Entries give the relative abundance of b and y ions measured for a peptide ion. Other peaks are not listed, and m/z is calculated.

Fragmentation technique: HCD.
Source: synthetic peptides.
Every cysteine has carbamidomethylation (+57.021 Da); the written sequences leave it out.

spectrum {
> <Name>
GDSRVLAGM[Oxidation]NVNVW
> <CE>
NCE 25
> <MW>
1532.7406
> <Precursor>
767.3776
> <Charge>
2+
peak	m/z	intensity	ion
1	205.097	0.21	y_1
2	304.166	0.19	y_2
3	416.189	0.03	b_4
4	418.208	0.03	y_3
5	452.221	0.02	b_9²⁺
6	509.243	0.09	b_10²⁺
7	515.257	0.06	b_5
8	558.777	0.21	b_11²⁺
9	615.798	0.34	b_12²⁺
10	628.341	0.24	b_6
11	665.333	1.00	b_13²⁺
12	699.378	0.25	b_7
13	738.867	0.05	y_13²⁺
14	756.400	0.04	b_8
15	778.355	0.01	y_6
16	835.377	0.03	y_7
17	903.435	0.10	b_9
18	906.414	0.06	y_8
19	1017.478	0.08	b_10
20	1116.547	0.18	b_11
21	1230.590	0.19	b_12
22	1329.658	0.09	b_13
}

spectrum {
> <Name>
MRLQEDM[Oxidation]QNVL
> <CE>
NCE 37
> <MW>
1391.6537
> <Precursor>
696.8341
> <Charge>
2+
peak	m/z	intensity	ion
1	132.102	0.04	y_1
2	231.170	0.07	y_2
3	288.149	0.21	b_2
4	387.184	0.10	b_6²⁺
5	401.233	0.09	b_3
6	460.702	0.07	b_7²⁺
7	524.731	0.02	b_8²⁺
8	529.292	0.35	b_4
9	581.753	0.03	b_9²⁺
10	658.334	0.30	b_5
11	773.361	1.00	b_6
12	920.396	0.30	b_7
13	1048.455	0.15	b_8
14	1162.498	0.18	b_9
}

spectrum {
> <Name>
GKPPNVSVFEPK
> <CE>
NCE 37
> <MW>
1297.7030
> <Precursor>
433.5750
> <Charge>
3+
peak	m/z	intensity	ion
1	147.113	0.21	y_1
2	186.124	0.13	b_2
3	187.108	0.06	y_3²⁺
4	244.166	1.00	y_2
5	247.640	0.02	b_5²⁺
6	260.642	0.01	y_4²⁺
7	283.176	0.10	b_3
8	373.208	0.03	y_3
9	380.229	0.11	b_4
10	494.272	0.18	b_5
11	520.277	0.15	y_4
12	557.301	0.01	y_10²⁺
13	593.341	0.05	b_6
14	619.345	0.10	y_5
15	680.373	0.02	b_7
16	706.377	0.11	y_6
17	805.445	0.01	y_7
18	1016.541	0.01	y_9
}

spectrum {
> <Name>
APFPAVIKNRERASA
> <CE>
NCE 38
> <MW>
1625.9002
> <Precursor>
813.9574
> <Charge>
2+
peak	m/z	intensity	ion
1	169.097	0.74	b_2
2	316.166	0.17	b_3
3	404.225	0.14	y_4
4	413.218	0.15	b_4
5	484.255	0.17	b_5
6	583.324	0.15	b_6
7	656.378	0.57	y_12²⁺
8	729.912	0.12	y_13²⁺
9	778.439	1.00	y_14²⁺
10	1223.690	0.14	b_11
11	1311.749	0.21	y_12
}

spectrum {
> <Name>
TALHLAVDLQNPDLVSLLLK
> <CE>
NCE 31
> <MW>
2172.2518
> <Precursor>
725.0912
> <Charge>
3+
peak	m/z	intensity	ion
1	147.113	0.10	y_1
2	173.092	0.07	b_2
3	260.197	0.10	y_2
4	286.176	0.02	b_3
5	304.182	0.01	b_6²⁺
6	373.281	0.08	y_3
7	411.229	0.20	b_8²⁺
8	423.235	0.17	b_4
9	467.771	0.09	b_9²⁺
10	486.365	0.07	y_4
11	499.318	0.49	y_9²⁺
12	531.801	0.03	b_10²⁺
13	536.319	0.23	b_5
14	556.340	0.04	y_10²⁺
15	573.397	0.28	y_5
16	588.822	0.05	b_11²⁺
17	607.356	0.39	b_6
18	672.465	0.20	y_6
19	706.425	0.33	b_7
20	751.404	0.01	b_14²⁺
21	785.549	0.23	y_7
22	821.452	1.00	b_8
23	900.576	0.21	y_8
24	934.536	0.34	b_9
25	997.629	0.85	y_9
26	1062.594	0.22	b_10
27	1111.672	0.26	y_10
28	1176.637	0.14	b_11
}

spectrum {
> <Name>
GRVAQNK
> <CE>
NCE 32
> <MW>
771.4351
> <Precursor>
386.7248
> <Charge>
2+
peak	m/z	intensity	ion
1	147.113	1.00	y_1
2	214.130	0.18	b_2
3	261.156	0.18	y_2
4	313.198	0.22	b_3
5	384.235	0.63	b_4
6	512.294	0.93	b_5
7	626.337	0.46	b_6
}